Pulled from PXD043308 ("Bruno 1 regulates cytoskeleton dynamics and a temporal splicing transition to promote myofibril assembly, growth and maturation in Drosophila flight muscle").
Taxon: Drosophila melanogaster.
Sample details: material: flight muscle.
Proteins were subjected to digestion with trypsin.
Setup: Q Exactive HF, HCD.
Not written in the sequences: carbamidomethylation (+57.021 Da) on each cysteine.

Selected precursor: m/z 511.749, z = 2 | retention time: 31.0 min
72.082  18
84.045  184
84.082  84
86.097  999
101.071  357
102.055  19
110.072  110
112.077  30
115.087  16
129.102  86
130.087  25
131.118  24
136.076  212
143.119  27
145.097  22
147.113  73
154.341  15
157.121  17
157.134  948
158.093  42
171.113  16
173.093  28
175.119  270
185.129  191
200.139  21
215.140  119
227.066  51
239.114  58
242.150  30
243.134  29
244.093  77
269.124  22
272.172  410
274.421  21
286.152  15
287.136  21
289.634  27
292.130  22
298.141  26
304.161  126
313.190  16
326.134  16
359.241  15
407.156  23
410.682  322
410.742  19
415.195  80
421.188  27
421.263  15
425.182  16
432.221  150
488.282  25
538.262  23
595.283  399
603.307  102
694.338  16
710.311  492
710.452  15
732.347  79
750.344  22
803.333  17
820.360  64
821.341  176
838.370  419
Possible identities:
  ALQDYQER: 99%
PTMs: none | Calculated monoisotopic mass: 1021.4829 Da | Bond coverage: 6 of 7 | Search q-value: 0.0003 | Order not shown by the fragments: A1-L2
Annotated peaks: 86.097: L/I immonium, 157.134: a2+, 710.311: y5+, 838.370: y6+, 595.283: y4+, 101.071: Q immonium, 410.682: y6-H2O++, 175.119: y1+, 136.076: Y immonium, 185.129: b2+, 84.045: E-H2O immonium, 821.341: y6-NH3+, 432.221: y3+, 304.161: y2+, 415.195: y3-NH3+, 244.093: QD internal, 820.360: y6-H2O+, 158.093: y1-NH3+, 242.150: LQ internal, 289.634: y4-NH3++, 407.156: QDY internal, 292.130: YQ internal, 287.136: y2-NH3+, 102.055: E immonium, 313.190: b3+, 286.152: y2-H2O+